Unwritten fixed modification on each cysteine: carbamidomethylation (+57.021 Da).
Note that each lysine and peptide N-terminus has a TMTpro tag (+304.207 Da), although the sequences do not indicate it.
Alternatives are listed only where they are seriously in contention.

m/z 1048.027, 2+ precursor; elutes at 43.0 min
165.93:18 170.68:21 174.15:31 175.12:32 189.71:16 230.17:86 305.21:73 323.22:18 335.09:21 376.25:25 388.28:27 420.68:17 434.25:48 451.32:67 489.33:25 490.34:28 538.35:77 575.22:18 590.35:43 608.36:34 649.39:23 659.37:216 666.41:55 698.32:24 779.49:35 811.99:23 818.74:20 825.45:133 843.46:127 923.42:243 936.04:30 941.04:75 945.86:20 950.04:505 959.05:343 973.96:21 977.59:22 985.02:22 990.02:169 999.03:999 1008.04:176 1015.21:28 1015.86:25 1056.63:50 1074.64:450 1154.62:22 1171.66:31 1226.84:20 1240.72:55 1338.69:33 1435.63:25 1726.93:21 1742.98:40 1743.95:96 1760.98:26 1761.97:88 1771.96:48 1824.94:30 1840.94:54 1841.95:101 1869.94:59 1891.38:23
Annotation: y1 +K = 451.32 | y2 +S = 538.35 | y3 +Q = 666.41 | y4 +I = 779.49 | y6 +PT = 977.59 | y7 +P = 1074.64 | y9 +PS(ph) = 1338.69 | b1 +E = 434.25 | b2 +R = 590.35 | y3-NH3 = 649.39 | y7-H2O = 1056.63 | y9-H3PO4 = 1240.72 | b3-H3PO4 = 659.37 | b5-H3PO4 = 923.42 | precursor-H3PO4++ = 999.03 | intact tag = 305.21
Putative peptide: ERS(ph)PS(ph)PPTIQSK 98%
Chemical formula: C72[13C]14H147N19[15N]4O32P2; Share of listed intensity explained: 47%; Protein match: Genetic suppressor element 1 (GSE1, Q14687); Location: 824-835; Observed mass: 2094.039 Da; Residues the ladder does not order: P4-S5, P7-T8

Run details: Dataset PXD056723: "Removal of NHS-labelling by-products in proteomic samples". The study covers Homo sapiens and Bos taurus. Experimental condition: strain: Expi293; material: cell line tryptic peptides; treatment: pooled quench conditions; extract: phosphopeptide enriched (Zr IMAC); pooled channels: Tris, hydroxylamine, methylamine quench. Digested with trypsin. Mass spectrometer Orbitrap Ascend, fragmentation HCD.